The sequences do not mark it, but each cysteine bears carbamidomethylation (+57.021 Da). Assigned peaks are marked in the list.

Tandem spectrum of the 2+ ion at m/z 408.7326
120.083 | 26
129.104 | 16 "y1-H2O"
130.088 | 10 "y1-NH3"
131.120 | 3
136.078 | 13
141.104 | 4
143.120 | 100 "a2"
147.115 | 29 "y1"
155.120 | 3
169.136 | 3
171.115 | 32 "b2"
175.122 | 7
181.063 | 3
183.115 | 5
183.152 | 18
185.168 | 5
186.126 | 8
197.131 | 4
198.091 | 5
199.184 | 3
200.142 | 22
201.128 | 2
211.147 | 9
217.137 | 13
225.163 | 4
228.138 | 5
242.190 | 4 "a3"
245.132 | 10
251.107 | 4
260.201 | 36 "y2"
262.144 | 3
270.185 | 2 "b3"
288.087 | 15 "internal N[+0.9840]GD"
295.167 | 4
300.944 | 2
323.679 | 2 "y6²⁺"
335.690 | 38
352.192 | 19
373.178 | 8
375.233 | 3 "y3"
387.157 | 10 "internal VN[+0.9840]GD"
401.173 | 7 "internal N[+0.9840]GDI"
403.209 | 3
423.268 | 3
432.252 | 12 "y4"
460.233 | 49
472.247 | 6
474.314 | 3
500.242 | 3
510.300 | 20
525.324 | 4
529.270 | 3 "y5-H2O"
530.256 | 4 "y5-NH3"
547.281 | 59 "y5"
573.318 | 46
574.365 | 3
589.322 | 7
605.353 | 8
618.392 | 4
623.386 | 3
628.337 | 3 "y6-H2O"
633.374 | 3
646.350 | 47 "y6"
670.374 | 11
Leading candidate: GLVN[+0.9840]GDIK (99%)
Error: +14.4 ppm
Backbone bonds with an ion: 6 of 7
Protein: ATP-dependent 6-phosphofructokinase (pfkA, A0A1D2KC71)
Residues: 43-50
Organism: Brochothrix thermosphacta
Order not shown by the fragments: G1-L2

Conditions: Experimental condition: material: bacterial cells; medium: meat simulation medium; time: exponential growth phase. The digest was prepared with trypsin. Data were collected with HCD fragmentation on Q Exactive HF-X.